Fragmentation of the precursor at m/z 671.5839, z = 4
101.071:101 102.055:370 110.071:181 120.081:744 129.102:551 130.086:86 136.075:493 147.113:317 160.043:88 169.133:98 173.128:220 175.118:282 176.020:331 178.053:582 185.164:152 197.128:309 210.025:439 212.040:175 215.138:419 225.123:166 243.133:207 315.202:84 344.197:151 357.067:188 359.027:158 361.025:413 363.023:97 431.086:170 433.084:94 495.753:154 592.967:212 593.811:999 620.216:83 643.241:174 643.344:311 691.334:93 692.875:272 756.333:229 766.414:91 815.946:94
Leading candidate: FNDEHIPDSPFVVPVASLSDDARR, 90%
Modifications: none
Theoretical neutral mass: 2682.3038 Da
Mass error: +1.0 ppm
Backbone bonds with an ion: 8 of 23
Precursor neutral mass: 2682.306 Da
Residues whose order the peaks leave open: F1-H5, P7-P10, P14-V15, A16-R23
Labelled peaks:
| m/z | ion |
|---|---|
| 175.118 | y(1) +R |
| 495.753 | y(9)²⁺ |
| 593.811 | y(11)²⁺ +PV |
| 643.344 | y(12)²⁺ +V |
| 692.875 | y(13)²⁺ +V |
| 766.414 | y(14)²⁺ +F |
| 643.241 | b(5) |
| 756.333 | b(6) +I |
| 344.197 | PFV internal |
| 102.055 | E immonium |
| 110.071 | H immonium |
| 120.081 | F immonium |

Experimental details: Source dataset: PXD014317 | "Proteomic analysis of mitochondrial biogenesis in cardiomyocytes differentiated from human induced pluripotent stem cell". Species listed for the study: Homo sapiens and Mus musculus. Experimental condition: material: heart; time: adult (90 days); extract: mitochondria-enriched protein extract. Proteolysis was carried out with trypsin. Instrument for these spectra: Q Exactive.